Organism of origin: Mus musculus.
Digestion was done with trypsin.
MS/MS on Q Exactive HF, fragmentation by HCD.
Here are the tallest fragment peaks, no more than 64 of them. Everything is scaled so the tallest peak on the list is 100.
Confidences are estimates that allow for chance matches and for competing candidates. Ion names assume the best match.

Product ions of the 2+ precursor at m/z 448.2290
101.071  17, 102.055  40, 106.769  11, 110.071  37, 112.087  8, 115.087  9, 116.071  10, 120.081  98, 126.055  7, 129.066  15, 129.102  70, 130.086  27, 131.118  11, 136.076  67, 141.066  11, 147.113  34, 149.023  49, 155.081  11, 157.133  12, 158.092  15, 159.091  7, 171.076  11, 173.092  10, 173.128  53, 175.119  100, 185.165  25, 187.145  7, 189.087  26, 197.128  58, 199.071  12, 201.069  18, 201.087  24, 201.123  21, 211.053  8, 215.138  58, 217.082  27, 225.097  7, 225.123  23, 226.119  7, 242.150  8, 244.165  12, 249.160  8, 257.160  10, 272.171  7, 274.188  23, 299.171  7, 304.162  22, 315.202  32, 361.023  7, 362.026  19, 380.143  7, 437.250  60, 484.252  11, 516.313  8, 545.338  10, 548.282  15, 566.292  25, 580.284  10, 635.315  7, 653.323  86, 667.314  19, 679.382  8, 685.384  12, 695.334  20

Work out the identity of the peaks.
175.119 is y1 +R, 274.188 is y2 +V, 437.250 is y3 +Y, 566.292 is y4 +E, 653.323 is y5 +S, 158.092 is y1-NH3, 257.160 is y2-NH3, 548.282 is y4-H2O, 635.315 is y5-H2O, 225.123 is b2-H2O, 102.055 is a1, 215.138 is a2, 380.143 is SEY internal, 112.087 is imm. R-NH3, 136.076 is imm. Y

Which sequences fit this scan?
* ELSEYVR (prob. 0.90)
* SEYLEVR (prob. 0.05)
The evidence is split between these peptides.

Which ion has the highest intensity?
m/z 175.119 represents y1, namely the last residue (R), charge 1+.

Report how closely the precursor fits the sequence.
Referenced to the computed m/z of 448.2296, the error is -1.4 ppm.

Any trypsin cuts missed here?
Zero.

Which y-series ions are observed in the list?
y1, y2, y3, y4 and y5.